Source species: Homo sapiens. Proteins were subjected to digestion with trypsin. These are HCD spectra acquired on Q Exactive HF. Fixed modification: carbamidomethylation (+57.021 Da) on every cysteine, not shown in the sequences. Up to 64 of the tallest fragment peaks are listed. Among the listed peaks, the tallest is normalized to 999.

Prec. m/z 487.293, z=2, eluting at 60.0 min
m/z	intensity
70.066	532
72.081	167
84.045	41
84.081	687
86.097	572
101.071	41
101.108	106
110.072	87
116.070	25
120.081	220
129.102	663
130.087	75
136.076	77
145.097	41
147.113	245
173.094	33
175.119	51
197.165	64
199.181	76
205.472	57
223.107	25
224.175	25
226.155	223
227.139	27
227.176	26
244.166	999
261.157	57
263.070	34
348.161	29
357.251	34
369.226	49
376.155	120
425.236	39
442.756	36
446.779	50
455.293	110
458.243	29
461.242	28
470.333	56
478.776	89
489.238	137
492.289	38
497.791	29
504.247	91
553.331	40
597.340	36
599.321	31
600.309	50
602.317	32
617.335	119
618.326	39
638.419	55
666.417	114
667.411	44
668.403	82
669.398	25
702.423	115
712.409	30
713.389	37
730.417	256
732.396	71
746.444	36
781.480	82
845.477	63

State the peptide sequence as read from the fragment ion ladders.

At charge 2+, a precursor m/z of 487.293 gives a neutral mass of 972.571 Da.

The y ladder begins at 19.018 (water plus a proton) and is read from the C-terminus:
y1 147.113: +128.095 = K
y2 244.166: +97.053 = P
y3 357.251: +113.085 = L/I
y4 470.333: +113.082 = L/I
y6 732.396: +262.063 = a gap that may be D + M(+15.99), or M + M (this step gives no order)
y7 845.477: +113.081 = L/I
Mass difference, last y ion to MH+: 128.10 = K

Reading from the N-terminal end, the b series starts at a proton (1.007):
b? 504.247: +503.240 = a gap, left open
b? 617.335: +113.088 = L/I
b? 730.417: +113.082 = L/I
From the end of the b ladder to the whole peptide (MH+, less water): 225.15 = a gap that may be K + P (this step gives no order)

Putting the steps together: KL[262.063 Da]LLPK. This is not a full sequence. Leu and Ile weigh the same, so both are written L.

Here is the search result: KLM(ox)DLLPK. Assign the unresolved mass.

262.063: M(ox)D, 262.062 by calculation
The whole peptide comes to 972.568 Da, against 972.571 measured.

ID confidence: 99%
Peak identities: 70.066 = P immonium, 84.081 = K-NH3 immonium, 86.097 = L/I immonium, 101.108 = a1, 129.102 = y1-H2O, 130.087 = y1-NH3, 147.113 = y1, 199.181 = int LL-CO, 224.175 = b2-H2O, 226.155 = y2-H2O, 227.139 = y2-NH3, 227.176 = int LL, 244.166 = y2, 263.070 = int M(ox)D, 357.251 = y3, 376.155 = int LM(ox)D, 455.293 = p-CH4SO²⁺, 470.333 = y4, 478.776 = p-NH3²⁺, 489.238 = int LM(ox)DL, 504.247 = b4, 553.331 = b5-CH4SO, 599.321 = b5-H2O, 600.309 = b5-NH3, 617.335 = b5, 666.417 = b6-CH4SO, 668.403 = y6-CH4SO, 702.423 = a6, 712.409 = b6-H2O, 713.389 = b6-NH3, 730.417 = b6, 732.396 = y6, 781.480 = y7-CH4SO, 845.477 = y7